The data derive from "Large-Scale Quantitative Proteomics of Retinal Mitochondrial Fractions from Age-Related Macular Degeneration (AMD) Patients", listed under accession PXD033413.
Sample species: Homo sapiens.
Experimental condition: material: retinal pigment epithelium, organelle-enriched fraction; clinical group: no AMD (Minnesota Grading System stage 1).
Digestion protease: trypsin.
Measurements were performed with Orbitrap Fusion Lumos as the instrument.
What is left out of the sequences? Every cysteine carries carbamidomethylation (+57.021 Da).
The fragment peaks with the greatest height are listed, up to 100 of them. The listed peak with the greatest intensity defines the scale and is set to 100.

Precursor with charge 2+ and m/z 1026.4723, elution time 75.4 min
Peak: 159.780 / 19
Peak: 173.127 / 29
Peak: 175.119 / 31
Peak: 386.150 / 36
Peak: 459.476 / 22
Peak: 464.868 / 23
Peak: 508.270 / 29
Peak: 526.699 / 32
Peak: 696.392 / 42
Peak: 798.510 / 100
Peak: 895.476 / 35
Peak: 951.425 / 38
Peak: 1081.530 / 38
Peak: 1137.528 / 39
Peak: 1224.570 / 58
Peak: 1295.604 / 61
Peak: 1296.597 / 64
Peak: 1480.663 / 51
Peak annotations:
  175.119 y1 +R
  508.270 y3 +FW
  951.425 y7
  1137.528 y9 +SV
  1224.570 y10 +S
  1295.604 y11 +A
  1480.663 y13 +GQ
  173.127 a2
  1296.597 y11 isotope
Peptide: SLQNEGQASSVAEQDFWR, probable
Modifications: none; Chemical formula: C87H130N26O32; Calculated mass: 2050.9344 Da; Error: -2.1 ppm; Intensity explained: 54%; Backbone bonds with an ion: 7 of 17; Measured neutral mass: 2050.930 Da; Specificity: one end was not made by the enzyme; Residues the ladder does not order: S1-E5, G6-Q7, S10-V11, A12-D15, F16-W17